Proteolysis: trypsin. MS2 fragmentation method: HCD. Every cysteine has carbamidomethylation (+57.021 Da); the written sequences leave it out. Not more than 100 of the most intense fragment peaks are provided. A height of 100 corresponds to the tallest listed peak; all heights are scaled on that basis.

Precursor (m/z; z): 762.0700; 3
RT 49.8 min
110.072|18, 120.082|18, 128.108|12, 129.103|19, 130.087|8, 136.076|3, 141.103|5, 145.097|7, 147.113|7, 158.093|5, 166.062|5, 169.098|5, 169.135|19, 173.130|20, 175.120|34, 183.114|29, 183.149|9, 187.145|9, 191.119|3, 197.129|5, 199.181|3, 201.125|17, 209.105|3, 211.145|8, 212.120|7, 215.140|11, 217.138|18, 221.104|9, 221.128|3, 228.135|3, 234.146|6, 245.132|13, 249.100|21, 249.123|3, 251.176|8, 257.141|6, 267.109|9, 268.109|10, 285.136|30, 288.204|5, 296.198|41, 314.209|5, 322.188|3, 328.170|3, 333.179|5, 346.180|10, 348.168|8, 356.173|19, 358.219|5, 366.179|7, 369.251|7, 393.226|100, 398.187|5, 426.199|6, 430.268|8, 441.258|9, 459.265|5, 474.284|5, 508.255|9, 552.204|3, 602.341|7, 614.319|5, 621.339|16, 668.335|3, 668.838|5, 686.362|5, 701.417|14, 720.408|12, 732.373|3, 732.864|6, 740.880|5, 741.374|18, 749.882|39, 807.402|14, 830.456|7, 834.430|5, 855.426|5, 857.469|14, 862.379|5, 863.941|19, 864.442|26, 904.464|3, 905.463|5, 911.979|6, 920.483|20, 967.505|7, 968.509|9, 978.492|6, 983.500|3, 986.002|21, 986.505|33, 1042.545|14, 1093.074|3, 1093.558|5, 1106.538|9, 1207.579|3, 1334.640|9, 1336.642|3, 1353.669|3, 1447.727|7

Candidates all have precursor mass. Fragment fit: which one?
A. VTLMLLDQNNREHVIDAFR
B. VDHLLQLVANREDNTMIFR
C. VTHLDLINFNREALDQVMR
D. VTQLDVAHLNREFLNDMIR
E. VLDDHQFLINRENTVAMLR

It's A: VTLMLLDQNNREHVIDAFR. Matched b and y ions by option: 17 for A, 3 for B, 4 for C, 7 for D and 4 for E.

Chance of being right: 99%
Annotation: 393.226 (y3+), 296.198 (b3-H2O+), 749.882 (y12++), 175.120 (y1+), 986.505 (y8+), 183.114 (b2-H2O+), 864.442 (y14++ isotope), 986.002 (y16++), 249.100 (internal-EH-H2O), 920.483 (y15++), 173.130 (a2+), 863.941 (y14++), 741.374 (y12-NH3++), 217.138 (internal-LM-CO), 110.072 (H immonium), 120.082 (F immonium), 201.125 (b2+), 621.339 (y5+), 807.402 (y13++), 857.469 (y7+), 1042.545 (y17++), 245.132 (internal-LM), 720.408 (y6+), 215.140 (internal-TL), 346.180 (internal-TLM), 508.255 (y4+), 187.145 (internal-TL-CO), 267.109 (internal-EH), 968.509 (y8-H2O+), 348.168 (internal-EHV-H2O), 366.179 (internal-EHV), 459.265 (internal-TLML), 855.426 (y14-NH3++), 314.209 (b3+), 197.129 (internal-TL-H2O), 740.880 (y12-H2O++), 358.219 (internal-LML), 158.093 (y1-NH3+), 1093.074 (y18++), 328.170 (internal-TLM-H2O), 322.188 (y2+), 1353.669 (y11-NH3+)